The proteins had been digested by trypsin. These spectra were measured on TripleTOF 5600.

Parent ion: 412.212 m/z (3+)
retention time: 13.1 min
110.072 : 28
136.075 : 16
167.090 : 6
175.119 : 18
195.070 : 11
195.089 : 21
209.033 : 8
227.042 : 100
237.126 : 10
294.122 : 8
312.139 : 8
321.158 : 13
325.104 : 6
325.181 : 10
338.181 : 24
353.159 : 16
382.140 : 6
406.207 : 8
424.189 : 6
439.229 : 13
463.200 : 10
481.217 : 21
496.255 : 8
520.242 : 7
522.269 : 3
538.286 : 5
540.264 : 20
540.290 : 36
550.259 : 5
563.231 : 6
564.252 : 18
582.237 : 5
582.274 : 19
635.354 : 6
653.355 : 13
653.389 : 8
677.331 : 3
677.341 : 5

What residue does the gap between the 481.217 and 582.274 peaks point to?
A residue mass of 101.048, that of threonine (T), matches the observed gap of 101.057.

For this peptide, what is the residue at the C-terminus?
R, arginine.

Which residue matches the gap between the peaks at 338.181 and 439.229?
Observed 101.048, residue mass 101.048, matched to threonine (T).

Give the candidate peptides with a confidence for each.
HGSAAGTLTTYR [99%]

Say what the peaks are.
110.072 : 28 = imm(H)
136.075 : 16 = imm(Y)
167.090 : 6 = a2
175.119 : 18 = y1
195.070 : 11 = ?
195.089 : 21 = b2
209.033 : 8 = ?
227.042 : 100 = ?
237.126 : 10 = ?
294.122 : 8 = ?
312.139 : 8 = ?
321.158 : 13 = y2-NH3
325.104 : 6 = ?
325.181 : 10 = ?
338.181 : 24 = y2
353.159 : 16 = b4
382.140 : 6 = ?
406.207 : 8 = precursor-H2O^3
424.189 : 6 = b5
439.229 : 13 = y3
463.200 : 10 = b6-H2O
481.217 : 21 = b6
496.255 : 8 = ?
520.242 : 7 = ?
522.269 : 3 = y4-H2O
538.286 : 5 = ?
540.264 : 20 = ?
540.290 : 36 = ?
550.259 : 5 = ?
563.231 : 6 = ?
564.252 : 18 = b7-H2O
582.237 : 5 = ?
582.274 : 19 = b7
635.354 : 6 = y5-H2O
653.355 : 13 = y5
653.389 : 8 = ?
677.331 : 3 = ?
677.341 : 5 = b8-H2O